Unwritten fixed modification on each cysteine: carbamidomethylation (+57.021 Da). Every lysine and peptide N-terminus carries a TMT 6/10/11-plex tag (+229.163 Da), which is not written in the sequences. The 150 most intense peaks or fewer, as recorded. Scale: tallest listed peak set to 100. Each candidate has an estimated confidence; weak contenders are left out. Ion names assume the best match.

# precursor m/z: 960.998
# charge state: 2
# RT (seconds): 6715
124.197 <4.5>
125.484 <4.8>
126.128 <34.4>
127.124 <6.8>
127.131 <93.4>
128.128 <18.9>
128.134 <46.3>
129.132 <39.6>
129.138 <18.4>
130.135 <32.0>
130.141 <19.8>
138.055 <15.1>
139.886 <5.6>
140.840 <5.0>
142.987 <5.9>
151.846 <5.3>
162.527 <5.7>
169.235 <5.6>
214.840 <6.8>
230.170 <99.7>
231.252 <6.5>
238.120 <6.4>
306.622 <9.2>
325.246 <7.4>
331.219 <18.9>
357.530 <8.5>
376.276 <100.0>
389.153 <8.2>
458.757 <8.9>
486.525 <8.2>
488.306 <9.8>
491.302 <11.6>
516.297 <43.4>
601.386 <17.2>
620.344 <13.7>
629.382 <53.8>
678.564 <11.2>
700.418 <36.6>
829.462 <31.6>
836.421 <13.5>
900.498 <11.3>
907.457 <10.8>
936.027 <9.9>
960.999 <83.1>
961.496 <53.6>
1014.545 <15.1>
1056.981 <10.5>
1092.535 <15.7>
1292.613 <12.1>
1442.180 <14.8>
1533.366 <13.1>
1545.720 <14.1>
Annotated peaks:
* 376.28 = y1 +K
* 491.30 = y2 +D
* 620.34 = y3 +E
* 836.42 = y5 +SE
* 907.46 = y6 +A
* 1092.54 = y8 +AN
* 1292.61 = y10 +AE
* 331.22 = b1 +T
* 516.30 = b3 +AN
* 629.38 = b4 +L
* 700.42 = b5 +A
* 829.46 = b6 +E
* 900.50 = b7 +A
* 1014.55 = b8 +N
* 1545.72 = b13
* 488.31 = a3
* 601.39 = a4
* 961.00 = precursor²⁺
* 230.17 = intact tag
* 126.13 = tag reporter
* 127.12 = tag reporter
* 127.13 = tag reporter
* 128.13 = tag reporter
* 128.13 = tag reporter
* 129.13 = tag reporter
* 129.14 = tag reporter
* 130.14 = tag reporter
* 130.14 = tag reporter
* 961.50 = precursor²⁺ M+1
Peptide call: TANLAEANASEEDK
Confidence: 0.99
Modifications: only the fixed ones
Matched intensity: 84%
Cleavages seen: 11 of 13
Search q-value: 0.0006
Source protein: E3 ubiquitin-protein ligase RBBP6 (RBBP6, Q7Z6E9)
Measured neutral mass: 1919.981 Da
Residues the ladder does not order: A2-N3, S10-E11

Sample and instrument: Species: Homo sapiens. Cleaved with trypsin. The peptide ions were fragmented by HCD; the mass spectrometer was Q Exactive.